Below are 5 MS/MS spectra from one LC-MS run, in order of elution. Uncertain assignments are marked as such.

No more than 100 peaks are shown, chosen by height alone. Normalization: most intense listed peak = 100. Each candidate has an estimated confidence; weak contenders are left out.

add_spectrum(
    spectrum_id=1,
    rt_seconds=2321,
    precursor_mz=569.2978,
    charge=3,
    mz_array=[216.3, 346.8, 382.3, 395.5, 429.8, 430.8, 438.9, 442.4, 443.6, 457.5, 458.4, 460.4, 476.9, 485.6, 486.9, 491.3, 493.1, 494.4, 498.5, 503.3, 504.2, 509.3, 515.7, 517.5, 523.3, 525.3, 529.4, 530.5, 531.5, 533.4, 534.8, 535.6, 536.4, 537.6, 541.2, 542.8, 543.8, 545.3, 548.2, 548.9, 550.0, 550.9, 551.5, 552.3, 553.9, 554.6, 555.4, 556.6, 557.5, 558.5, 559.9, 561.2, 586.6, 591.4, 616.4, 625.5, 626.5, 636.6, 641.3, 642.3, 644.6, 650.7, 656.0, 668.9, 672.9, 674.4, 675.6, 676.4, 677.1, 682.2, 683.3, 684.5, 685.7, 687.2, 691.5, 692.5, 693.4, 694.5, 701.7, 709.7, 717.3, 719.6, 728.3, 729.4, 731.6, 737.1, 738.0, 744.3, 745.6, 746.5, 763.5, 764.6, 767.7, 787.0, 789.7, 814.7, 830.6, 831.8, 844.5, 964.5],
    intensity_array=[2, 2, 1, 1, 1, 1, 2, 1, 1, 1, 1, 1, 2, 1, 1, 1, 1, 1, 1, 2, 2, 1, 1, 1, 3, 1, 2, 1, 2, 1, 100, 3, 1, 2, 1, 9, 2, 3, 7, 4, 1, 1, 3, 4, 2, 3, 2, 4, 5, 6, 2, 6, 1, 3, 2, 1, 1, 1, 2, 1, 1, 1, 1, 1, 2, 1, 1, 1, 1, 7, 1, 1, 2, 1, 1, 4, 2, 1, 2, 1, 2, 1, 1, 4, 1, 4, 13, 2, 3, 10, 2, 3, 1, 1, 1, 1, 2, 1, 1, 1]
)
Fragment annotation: y4 at 591.4, y5 at 692.5, y7 2+ at 438.9, y11 2+ at 682.2, b2 at 216.3, y13-H2O 3+ or y13-NH3 3+ at 534.8, y5 isotope at 693.4
Proposed peptides:
1. SKQLEDELATMQK(+57.02)K [65%]
2. SKQLEDELATMQKK(+57.02) [5%]
Measured neutral mass: 1704.872 Da

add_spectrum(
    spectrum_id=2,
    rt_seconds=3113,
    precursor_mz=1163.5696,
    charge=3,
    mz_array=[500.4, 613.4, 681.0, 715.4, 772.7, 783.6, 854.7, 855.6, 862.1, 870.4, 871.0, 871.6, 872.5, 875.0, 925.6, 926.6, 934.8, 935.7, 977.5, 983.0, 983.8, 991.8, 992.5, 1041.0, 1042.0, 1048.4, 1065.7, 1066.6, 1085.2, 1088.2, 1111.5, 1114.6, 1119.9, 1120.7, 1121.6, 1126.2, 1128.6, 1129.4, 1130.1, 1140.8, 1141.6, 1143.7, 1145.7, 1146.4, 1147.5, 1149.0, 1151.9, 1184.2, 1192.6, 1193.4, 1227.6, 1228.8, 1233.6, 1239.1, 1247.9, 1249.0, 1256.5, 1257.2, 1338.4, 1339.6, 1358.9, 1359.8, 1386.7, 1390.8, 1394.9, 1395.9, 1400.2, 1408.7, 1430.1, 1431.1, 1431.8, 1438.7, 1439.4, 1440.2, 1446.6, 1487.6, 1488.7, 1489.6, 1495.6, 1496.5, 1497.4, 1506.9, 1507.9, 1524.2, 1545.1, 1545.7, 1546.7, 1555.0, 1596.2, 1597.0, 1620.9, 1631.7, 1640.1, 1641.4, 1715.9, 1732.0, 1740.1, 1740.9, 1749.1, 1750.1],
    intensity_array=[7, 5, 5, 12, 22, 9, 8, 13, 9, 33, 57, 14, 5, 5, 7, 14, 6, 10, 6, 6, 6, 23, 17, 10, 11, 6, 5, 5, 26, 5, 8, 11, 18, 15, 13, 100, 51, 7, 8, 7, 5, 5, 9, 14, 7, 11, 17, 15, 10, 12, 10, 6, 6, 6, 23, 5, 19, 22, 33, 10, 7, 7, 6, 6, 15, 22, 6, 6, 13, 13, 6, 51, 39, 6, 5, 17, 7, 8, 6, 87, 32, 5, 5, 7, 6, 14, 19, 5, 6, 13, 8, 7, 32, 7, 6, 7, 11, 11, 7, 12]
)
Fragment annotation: y7 at 783.6, y8 at 854.7, y9 at 925.6, y12 at 1227.6, y13 at 1358.9, y14 2+ at 715.4, y17 2+ at 871.0, y20 2+ at 1042.0, y21 2+ at 1085.2, y22 2+ at 1128.6, y23 2+ at 1192.6, y24 2+ at 1256.5, y25 2+ at 1338.4, y27 2+ at 1438.7, y28 2+ at 1496.5, y29 2+ at 1545.7, y30 2+ at 1596.2, y31 2+ at 1640.1, y32 3+ at 1126.2, b6 at 613.4, b9 at 977.5, b11 at 1233.6, b14 at 1506.9, b15 at 1620.9, b16 2+ at 875.0, b29 2+ at 1524.2, y17-H2O 2+ at 862.1, b14-NH3 at 1489.6, y12 isotope at 1228.8, y13 isotope at 1359.8, b14 isotope at 1507.9
Proposed peptides:
1. IPSTVDSNYQQSSVNQPVN(+0.98)AMSSQAANARPTPK [60%]
2. IPSTVDSNYQQSSVNQPVNAMSSQAAN(+0.98)ARPTPK [15%]
3. IPSTVDSNYQQSSVNQPVNAMSSQ(+0.98)AANARPTPK [10%]
Measured neutral mass: 3487.687 Da

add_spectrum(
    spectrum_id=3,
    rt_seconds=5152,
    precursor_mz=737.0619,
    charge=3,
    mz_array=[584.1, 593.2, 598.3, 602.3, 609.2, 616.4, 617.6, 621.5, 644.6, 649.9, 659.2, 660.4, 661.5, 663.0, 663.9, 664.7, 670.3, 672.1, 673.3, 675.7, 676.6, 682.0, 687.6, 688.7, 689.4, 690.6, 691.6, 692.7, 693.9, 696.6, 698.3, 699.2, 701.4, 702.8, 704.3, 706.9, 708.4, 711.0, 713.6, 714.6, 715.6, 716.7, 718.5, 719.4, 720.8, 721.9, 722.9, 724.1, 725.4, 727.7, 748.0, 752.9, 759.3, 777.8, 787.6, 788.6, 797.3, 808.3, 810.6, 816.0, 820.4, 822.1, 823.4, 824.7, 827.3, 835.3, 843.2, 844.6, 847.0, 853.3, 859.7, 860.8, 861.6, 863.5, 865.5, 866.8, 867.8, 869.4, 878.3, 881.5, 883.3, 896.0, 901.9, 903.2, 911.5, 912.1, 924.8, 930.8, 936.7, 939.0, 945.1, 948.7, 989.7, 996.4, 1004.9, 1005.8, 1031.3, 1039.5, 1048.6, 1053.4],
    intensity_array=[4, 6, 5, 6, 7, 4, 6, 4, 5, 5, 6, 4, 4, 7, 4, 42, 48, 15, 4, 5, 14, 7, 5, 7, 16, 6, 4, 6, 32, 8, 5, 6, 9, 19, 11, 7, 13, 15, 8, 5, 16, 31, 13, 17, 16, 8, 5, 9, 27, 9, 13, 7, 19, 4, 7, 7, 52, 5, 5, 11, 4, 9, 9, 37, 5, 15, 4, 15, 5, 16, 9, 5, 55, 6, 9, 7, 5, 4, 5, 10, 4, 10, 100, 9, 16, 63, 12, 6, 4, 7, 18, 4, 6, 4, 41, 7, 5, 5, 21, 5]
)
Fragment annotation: y7 at 865.5, y13 2+ at 748.0, y14 2+ at 797.3, y15 2+ at 861.6, y16 2+ at 912.1, y17 2+ at 1004.9, y17 3+ at 670.3, y18 2+ at 1048.6
Proposed peptides:
1. LSWTQVSN(+0.98)EVQALNYKVTK [30%]
2. LSWTQVSNEVQ(+0.98)ALNYKVTK [15%]
3. LSWTQVSNEVQALNYKVTK with an M+1 precursor [10%]
4. LSWTQVSNEVQALN(+0.98)YKVTK [10%]
Measured neutral mass: 2208.164 Da

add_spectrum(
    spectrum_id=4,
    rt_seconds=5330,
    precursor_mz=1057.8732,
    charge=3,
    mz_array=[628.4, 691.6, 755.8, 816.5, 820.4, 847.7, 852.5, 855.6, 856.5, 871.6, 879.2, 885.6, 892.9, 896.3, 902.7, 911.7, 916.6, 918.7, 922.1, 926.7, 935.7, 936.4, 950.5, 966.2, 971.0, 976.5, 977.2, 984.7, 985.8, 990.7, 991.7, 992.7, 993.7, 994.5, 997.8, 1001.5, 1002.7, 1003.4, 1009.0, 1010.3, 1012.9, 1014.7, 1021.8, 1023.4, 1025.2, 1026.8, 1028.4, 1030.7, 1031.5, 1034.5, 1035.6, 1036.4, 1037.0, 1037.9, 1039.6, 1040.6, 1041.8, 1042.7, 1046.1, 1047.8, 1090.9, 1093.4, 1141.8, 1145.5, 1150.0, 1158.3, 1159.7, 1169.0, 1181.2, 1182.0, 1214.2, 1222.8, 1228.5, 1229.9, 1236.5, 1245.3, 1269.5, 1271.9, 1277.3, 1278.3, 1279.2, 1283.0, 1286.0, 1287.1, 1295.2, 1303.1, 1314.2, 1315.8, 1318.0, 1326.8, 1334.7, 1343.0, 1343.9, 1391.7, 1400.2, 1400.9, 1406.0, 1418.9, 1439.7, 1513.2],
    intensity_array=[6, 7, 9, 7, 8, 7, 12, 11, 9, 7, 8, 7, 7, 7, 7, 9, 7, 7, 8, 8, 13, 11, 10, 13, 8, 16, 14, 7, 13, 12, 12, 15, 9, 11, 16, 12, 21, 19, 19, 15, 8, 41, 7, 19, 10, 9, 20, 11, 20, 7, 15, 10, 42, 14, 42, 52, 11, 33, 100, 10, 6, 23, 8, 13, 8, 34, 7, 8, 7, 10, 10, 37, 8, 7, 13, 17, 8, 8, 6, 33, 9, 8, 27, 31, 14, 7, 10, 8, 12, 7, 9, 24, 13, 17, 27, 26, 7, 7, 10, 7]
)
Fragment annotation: y7 at 855.6, y9 at 1040.6, y10 at 1141.8, y11 at 1228.5, y19 2+ at 1037.0, y21 2+ at 1158.3, y22 2+ at 1222.8, y23 2+ at 1287.1, y24 2+ at 1343.0, y25 2+ at 1400.2, y27 3+ at 1014.7, y9 isotope at 1041.8
Proposed peptides:
1. ENKNLQEEISDLTEQ(+0.98)LGSTGKSIHELEK with an M+1 precursor [60%]
2. ENKNLQEEISDLTEQLGSTGKSIHELEK with an M+2 precursor [25%]
Measured neutral mass: 3170.598 Da (M+1 peak)

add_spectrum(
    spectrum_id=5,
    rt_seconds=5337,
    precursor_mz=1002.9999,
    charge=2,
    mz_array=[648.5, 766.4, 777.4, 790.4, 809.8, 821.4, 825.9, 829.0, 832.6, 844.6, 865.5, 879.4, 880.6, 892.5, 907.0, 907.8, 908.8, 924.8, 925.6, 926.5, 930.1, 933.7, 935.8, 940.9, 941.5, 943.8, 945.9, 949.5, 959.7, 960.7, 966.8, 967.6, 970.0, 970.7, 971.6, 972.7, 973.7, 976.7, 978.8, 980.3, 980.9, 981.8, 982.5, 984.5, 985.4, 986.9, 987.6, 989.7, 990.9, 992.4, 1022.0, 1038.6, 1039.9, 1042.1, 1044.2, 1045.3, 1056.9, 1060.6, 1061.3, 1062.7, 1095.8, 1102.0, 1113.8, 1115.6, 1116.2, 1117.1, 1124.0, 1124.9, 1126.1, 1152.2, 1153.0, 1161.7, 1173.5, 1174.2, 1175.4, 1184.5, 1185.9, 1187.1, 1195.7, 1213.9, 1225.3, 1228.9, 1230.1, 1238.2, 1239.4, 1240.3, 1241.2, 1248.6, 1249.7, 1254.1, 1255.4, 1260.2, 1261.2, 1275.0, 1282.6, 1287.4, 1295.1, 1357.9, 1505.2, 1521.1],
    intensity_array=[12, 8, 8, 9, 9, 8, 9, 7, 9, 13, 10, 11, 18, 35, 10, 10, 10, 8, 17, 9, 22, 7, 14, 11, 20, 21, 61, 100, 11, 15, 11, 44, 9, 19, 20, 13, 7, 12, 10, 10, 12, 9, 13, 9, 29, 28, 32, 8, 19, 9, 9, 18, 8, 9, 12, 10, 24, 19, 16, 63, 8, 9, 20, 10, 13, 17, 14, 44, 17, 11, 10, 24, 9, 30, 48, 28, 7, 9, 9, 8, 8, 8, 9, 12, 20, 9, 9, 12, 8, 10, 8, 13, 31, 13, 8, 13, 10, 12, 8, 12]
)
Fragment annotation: y4 at 648.5, y5 at 777.4, y6 at 892.5, y7 at 949.5, y8 at 1062.7, y9 at 1161.7, b8 at 844.6, b11 at 1113.8, b12 at 1228.9, b13 at 1357.9, b9-H2O at 925.6, b11-H2O at 1095.8, b9-H2O isotope at 926.5
Proposed peptides:
1. TNATITELVIGN(+0.98)EYYFR [98%]
Chemical formula: C91H137N21O30
Precursor error: +0.6 ppm
Measured neutral mass: 2003.985 Da

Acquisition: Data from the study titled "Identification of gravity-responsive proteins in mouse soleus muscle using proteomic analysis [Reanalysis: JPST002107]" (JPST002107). organism=Mus musculus. Protease for the digest: trypsin. Fragment spectra were generated by CID and measured on LTQ Orbitrap Elite. Expect fragment mass errors of up to 0.5 m/z.